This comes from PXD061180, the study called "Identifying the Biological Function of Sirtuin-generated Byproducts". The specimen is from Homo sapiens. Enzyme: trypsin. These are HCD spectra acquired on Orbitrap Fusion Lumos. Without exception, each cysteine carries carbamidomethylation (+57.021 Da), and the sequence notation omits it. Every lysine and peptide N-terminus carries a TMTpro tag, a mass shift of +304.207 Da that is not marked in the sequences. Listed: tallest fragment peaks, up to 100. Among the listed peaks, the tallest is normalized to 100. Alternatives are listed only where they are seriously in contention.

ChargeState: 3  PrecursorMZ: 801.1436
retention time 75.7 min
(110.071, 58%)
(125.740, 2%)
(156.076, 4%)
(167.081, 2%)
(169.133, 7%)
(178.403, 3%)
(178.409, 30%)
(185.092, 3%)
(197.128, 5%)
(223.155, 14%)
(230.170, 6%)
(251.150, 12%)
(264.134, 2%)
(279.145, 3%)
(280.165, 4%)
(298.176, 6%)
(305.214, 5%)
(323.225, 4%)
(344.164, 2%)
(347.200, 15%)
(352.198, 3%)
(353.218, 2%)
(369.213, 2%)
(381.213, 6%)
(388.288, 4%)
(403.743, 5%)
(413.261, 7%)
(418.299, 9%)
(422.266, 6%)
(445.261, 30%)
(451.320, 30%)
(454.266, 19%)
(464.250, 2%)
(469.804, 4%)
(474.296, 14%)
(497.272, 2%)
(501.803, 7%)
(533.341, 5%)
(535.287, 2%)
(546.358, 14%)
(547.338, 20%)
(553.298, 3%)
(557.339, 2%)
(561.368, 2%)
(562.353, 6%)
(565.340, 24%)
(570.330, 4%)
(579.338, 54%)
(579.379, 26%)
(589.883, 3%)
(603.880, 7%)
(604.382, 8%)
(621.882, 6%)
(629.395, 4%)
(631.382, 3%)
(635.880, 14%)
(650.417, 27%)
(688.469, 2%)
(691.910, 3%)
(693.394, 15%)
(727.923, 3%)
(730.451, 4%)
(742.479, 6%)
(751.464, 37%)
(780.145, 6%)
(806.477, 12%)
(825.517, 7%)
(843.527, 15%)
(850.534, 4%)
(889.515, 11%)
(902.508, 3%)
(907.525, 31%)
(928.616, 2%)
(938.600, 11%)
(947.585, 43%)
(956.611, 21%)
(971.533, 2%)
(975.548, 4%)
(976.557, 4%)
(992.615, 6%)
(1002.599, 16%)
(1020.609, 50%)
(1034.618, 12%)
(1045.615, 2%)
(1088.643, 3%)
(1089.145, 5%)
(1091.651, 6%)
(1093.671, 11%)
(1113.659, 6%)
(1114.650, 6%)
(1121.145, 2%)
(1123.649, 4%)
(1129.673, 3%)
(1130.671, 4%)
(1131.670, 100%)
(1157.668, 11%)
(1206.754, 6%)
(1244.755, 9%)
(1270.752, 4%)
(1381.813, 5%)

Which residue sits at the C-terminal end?
The residue is lysine (K).

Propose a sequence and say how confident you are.
LQM[+15.9949]ITIHLPSPVTAQK
Estimated probability: 0.99

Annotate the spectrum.
110.071 [immonium H]; 167.081 [internal PS-H2O]; 169.133 [internal PV-CO]; 185.092 [internal PS]; 197.128 [internal PV]; 223.155 [internal IH-CO]; 251.150 [internal IH]; 280.165 [internal LPS-H2O]; 298.176 [internal LPS]; 305.214 [cleaved tag]; 352.198 [internal TIH]; 369.213 [internal PVTA]; 381.213 [internal PSPV]; 418.299 [b1]; 451.320 [y1]; 474.296 [y6^2]; 497.272 [internal PVTAQ]; 546.358 [b2]; 553.298 [internal PSPVTA]; 557.339 [y8-H2O^2]; 561.368 [y2-H2O]; 562.353 [y2-NH3]; 570.330 [b7-H2O^2]; 579.338 [b7^2]; 579.379 [y2]; 629.395 [b3-CH4SO]; 635.880 [b8^2]; 650.417 [y3]; 693.394 [b3]; 727.923 [b10^2]; 742.479 [b4-CH4SO]; 751.464 [y4]; 806.477 [b4]; 843.527 [b5-CH4SO]; 850.534 [y5]; 889.515 [b5-H2O]; 907.525 [b5]; 947.585 [y6]; 956.611 [b6-CH4SO]; 992.615 [a6]; 1002.599 [b6-H2O]; 1020.609 [b6]; 1034.618 [y7]; 1093.671 [b7-CH4SO]; 1113.659 [y8-H2O]; 1114.650 [y8-NH3]; 1129.673 [a7]; 1131.670 [y8]; 1157.668 [b7]; 1206.754 [b8-CH4SO]; 1244.755 [y9]; 1270.752 [b8]; 1381.813 [y10]

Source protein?
Elongation factor 2 (EEF2, P13639), residues 351 to 366.

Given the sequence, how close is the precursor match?
The theoretical value, m/z 801.1426, yields a relative error of +1.2 ppm.